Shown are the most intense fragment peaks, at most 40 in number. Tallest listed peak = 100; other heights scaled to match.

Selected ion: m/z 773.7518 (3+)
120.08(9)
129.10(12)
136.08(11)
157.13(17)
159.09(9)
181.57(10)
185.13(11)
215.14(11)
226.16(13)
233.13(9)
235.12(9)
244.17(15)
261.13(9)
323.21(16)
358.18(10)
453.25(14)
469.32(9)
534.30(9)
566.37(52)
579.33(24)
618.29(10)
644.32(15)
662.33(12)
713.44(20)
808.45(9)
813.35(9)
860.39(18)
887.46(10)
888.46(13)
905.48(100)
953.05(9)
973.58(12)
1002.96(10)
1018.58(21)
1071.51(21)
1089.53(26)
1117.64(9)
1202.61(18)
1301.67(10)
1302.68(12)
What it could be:
1. LPPYPYSSPSLVLPTQPHTPK (fairly confident, 90%)
Modified residues: none
Formula: C110H167N25O30
Precursor error: +1.1 ppm
Backbone bonds with an ion: 6 of 20
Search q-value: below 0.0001
Protein: CREB-regulated transcription coactivator 2 (CRTC2, Q53ET0)
Location: 483-503
Neutral mass: 2318.234 Da
Residues the ladder does not order: L1-S10, P14-Q16, P17-T19, P20-K21
What each peak is:
mz,ion
905.48,y8
1089.53,b10
579.33,y5
1018.58,y9
1071.51,b10-H2O
1202.61,b11
244.17,y2
453.25,y8++
226.16,y2-H2O
888.46,y8-NH3
1302.68,b12 isotope
129.10,y1-H2O
662.33,int(PTQPHT)
136.08,immonium Y
618.29,int(PPYPY)
1301.67,b12
887.46,y8-H2O
358.18,int(PPY)
261.13,int(PY)
1117.64,y10
233.13,y4-NH3++
235.12,int(PH)

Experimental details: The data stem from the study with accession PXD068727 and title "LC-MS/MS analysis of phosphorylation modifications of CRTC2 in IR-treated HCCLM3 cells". The sample originates from Homo sapiens. Experimental condition: strain: HCCLM3; material: cells; treatment: ionizing irradiation; extract: CRTC2 pull-down, tryptic digest. Proteolysis: trypsin. Fragmentation was carried out by HCD, with Orbitrap Eclipse as the instrument.